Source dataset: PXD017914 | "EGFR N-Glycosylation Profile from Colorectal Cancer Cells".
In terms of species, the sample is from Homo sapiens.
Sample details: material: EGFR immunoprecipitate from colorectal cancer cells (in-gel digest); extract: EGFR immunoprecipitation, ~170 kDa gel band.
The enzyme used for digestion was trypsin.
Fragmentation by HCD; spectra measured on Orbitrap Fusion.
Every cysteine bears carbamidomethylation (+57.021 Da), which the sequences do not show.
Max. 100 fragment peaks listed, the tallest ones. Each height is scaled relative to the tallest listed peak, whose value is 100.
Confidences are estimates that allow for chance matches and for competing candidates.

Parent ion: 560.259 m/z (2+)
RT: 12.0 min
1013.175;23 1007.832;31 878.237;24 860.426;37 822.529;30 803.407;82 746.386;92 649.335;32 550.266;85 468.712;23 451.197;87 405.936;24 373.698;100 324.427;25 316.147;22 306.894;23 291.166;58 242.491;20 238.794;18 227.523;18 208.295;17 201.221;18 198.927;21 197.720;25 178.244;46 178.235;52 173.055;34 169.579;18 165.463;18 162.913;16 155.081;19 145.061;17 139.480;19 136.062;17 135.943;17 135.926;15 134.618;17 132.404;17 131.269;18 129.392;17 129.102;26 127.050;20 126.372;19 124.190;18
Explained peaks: y7²⁺ = 373.698; y7 = 746.386; y4 = 451.197; y5 = 550.266; y8 = 803.407; y3 = 291.166; y9 = 860.426; b2 = 173.055; y6 = 649.335; y1-H2O = 129.102; internal GP = 155.081; a2 = 145.061
Rank 1: GDSGGPVVCSGK
Probability: 99%
Elemental formula: C44H74N14O18S | Calculated mass: 1118.5026 Da | Share of listed intensity explained: 49% | Cleavages seen: 8 of 11